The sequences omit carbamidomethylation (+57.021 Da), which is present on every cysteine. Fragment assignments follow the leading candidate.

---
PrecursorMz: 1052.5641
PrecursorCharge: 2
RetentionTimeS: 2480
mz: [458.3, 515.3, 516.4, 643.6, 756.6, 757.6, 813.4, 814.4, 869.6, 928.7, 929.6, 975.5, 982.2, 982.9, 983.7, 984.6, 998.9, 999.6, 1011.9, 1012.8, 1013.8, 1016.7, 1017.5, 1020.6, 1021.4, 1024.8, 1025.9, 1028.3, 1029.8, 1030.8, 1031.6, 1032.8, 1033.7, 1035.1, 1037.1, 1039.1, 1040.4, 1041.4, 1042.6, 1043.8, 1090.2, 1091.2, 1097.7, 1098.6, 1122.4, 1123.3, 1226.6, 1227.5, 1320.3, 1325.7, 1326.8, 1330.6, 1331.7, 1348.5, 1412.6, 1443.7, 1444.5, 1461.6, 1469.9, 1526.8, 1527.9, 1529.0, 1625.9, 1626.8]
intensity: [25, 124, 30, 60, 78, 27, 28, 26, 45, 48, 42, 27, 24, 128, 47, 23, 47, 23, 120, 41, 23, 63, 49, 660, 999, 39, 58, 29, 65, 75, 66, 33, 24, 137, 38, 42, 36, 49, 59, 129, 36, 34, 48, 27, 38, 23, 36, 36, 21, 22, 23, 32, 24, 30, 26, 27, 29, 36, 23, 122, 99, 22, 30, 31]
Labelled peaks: y4 at 458.3 | y5 at 515.3 | y6 at 643.6 | y7 at 756.6 | y8 at 869.6 | y9 at 982.9 | y10 at 1097.7 | y12 at 1325.7 | y14 at 1469.9 | y15 at 1526.8 | y16 at 1625.9 | b11 at 1122.4 | b13-H2O at 1330.6 | b14-H2O at 1443.7 | prec-H2O^2 at 1043.8 | y5 13C at 516.4 | y7 13C at 757.6 | y9 13C at 983.7 | y10 13C at 1098.6 | b11 13C at 1123.3 | y12 13C at 1326.8 | b13-H2O 13C at 1331.7 | b14-H2O 13C at 1444.5 | y15 13C at 1527.9 | y16 13C at 1626.8
Top hit: TM(ox)TEVGGSVEDLILKGPITK (very strong)
Modifications: oxidation on M2
Chemical formula: C91H158N22O32S
Calculated monoisotopic mass: 2103.1133 Da
Backbone bonds with an ion: 11 of 19
Protein match: Cathepsin D (Ctsd, P18242)
Residues: 35-54
Taxon: Mus musculus
Order not fixed by the main ion series: T1-E4, G7-S8, V9-E10, P17-K20

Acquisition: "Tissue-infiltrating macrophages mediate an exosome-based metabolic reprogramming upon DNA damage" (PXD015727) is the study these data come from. Sample from Mus musculus. Experimental condition: run type: fraction series; material: bone marrow-derived macrophage conditioned medium; medium: serum-free medium; time: 24 hours culture; extract: SDS-PAGE gel slices, in-gel trypsin digest. The proteins underwent trypsin digestion. The peptides were measured on LTQ Orbitrap. Fragment m/z values are accurate only to about 0.5.